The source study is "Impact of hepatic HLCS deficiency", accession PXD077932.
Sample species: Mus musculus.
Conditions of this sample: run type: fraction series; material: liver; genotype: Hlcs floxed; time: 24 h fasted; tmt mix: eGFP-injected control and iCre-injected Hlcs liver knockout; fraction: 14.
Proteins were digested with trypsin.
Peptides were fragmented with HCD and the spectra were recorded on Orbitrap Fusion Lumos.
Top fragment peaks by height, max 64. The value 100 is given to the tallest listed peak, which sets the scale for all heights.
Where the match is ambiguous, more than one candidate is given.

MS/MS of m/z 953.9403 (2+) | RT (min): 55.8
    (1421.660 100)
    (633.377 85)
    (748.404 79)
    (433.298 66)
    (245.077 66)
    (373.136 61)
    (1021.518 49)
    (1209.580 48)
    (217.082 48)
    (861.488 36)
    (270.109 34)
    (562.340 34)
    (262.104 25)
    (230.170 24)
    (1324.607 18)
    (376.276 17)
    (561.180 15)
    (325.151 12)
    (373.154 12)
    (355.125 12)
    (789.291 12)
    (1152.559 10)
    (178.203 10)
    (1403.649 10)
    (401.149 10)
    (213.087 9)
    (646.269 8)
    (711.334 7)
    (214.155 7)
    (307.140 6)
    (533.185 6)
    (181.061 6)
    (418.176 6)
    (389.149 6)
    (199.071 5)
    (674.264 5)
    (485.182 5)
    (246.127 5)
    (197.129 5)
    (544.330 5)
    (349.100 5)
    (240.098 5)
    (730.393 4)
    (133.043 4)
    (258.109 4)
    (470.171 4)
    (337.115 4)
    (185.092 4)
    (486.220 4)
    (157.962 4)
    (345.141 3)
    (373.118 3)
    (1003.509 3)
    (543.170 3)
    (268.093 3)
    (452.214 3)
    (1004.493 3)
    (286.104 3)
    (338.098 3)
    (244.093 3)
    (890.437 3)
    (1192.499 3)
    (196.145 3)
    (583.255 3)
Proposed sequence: DEQIPDGMC(cam)IDAEGK(tmt) (near certain)
Mass error: +0.5 ppm
Intensity explained: 84%
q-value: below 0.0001
Species: Mus musculus
Neutral mass: 1905.866 Da
Ion assignments: 133.043 Imm-C(cam) | 185.092 internal PD-28 | 213.087 internal PD | 217.082 a2 | 230.170 cleaved tag | 240.098 internal EQ-18 | 245.077 b2 | 258.109 internal EQ | 270.109 internal PDG | 345.141 a3 | 349.100 internal GMC(cam) | 355.125 b3-18 | 373.136 b3 | 376.276 y1 | 389.149 internal C(cam)ID | 401.149 internal PDGM | 433.298 y2 | 486.220 b4 | 544.330 y3-18 | 561.180 internal PDGMC(cam) | 562.340 y3 | 633.377 y4 | 674.264 internal PDGMC(cam)I | 711.334 y11^2 | 730.393 y5-18 | 748.404 y5 | 861.488 y6 | 1003.509 y7-18 | 1004.493 y7-17 | 1021.518 y7 | 1152.559 y8 | 1209.580 y9 | 1324.607 y10 | 1403.649 y11-18 | 1421.660 y11